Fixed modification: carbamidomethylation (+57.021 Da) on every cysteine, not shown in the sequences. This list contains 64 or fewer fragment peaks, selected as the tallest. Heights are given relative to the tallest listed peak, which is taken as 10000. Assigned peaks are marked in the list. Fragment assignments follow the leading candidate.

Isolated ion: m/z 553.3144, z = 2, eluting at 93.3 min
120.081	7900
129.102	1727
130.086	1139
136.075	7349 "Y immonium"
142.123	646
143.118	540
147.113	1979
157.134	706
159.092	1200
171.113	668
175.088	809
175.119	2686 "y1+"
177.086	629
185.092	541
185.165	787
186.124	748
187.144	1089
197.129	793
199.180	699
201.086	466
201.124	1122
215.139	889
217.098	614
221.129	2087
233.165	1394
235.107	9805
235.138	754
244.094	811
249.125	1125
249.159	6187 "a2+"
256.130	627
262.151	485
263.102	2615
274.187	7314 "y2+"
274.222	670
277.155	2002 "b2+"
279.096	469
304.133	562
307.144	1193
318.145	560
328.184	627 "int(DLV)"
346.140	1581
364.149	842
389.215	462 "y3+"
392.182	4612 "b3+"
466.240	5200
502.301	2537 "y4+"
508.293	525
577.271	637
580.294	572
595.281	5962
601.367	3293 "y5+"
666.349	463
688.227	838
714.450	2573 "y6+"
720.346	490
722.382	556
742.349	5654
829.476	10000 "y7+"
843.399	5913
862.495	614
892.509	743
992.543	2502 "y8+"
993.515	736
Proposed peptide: LYDLVIDVR (confident)
Modifications: none | Molecular formula: C51H84N12O15 | Calculated mass: 1104.6179 Da | Precursor error: -3.3 ppm | Share of listed intensity explained: 39% | Cleavages seen: 8 of 8 | Protein match: D-2-hydroxyglutarate dehydrogenase, mitochondrial (D2hgdh, G3H4W2) | Protein positions: 425-433 | Protein's organism: Cricetulus griseus | Order taken from the database: none

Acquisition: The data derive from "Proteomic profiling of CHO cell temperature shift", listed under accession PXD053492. Sampled organism(s): Cricetulus griseus. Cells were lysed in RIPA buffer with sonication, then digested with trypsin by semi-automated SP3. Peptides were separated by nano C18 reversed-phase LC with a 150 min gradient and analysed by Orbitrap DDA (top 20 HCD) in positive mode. Conditions of this sample: strain: CHO-K1 (monoclonal antibody producing); material: cells; medium: SFM-II; treatment: 37 °C (no shift). Digestion was done with trypsin. Data were collected with HCD fragmentation on Orbitrap Eclipse.